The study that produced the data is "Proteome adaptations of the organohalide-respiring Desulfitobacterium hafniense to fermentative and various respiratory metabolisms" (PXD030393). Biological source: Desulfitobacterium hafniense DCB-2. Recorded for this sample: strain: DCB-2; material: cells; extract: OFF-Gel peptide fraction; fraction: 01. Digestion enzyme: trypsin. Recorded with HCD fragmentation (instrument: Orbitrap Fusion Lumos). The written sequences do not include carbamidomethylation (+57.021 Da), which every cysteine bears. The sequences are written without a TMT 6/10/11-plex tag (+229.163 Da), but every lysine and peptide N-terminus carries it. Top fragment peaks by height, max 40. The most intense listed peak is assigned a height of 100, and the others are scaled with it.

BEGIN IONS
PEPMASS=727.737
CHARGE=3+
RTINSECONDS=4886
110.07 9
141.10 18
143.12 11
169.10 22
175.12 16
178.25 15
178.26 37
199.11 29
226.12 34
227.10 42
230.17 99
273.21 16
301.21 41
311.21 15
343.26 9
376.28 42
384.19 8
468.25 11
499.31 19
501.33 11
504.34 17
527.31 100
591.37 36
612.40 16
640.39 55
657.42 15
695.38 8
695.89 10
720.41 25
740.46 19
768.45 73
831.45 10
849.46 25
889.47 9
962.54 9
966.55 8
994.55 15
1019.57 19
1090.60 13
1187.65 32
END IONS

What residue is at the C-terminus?
Residue: lysine (K).

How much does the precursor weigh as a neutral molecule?
In daltons, 2180.189, from (m/z − 1.00728) × 3.

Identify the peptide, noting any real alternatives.
APELQPEPAGLEESQK
ID confidence: 99%

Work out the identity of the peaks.
527.31 b3; 230.17 tag ion; 768.45 b5; 640.39 b4; 376.28 y1; 227.10 int. PE; 301.21 b1; 591.37 y3; 226.12 int. QP; 1187.65 y9; 199.11 int. PE-CO; 849.46 y5; 720.41 y4; 169.10 int. PA; 740.46 a5; 1019.57 y7; 499.31 a3; 141.10 int. PA-CO; 504.34 y2; 612.40 a4; 273.21 a1; 994.55 b7; 1090.60 y8; 468.25 int. PELQ; 831.45 y5-H2O; 962.54 y6; 966.55 a7

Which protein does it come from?
DNA helicase RecQ (Dhaf_2928, B8FYM8), residues 612 to 627.

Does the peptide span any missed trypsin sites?
Count: 0.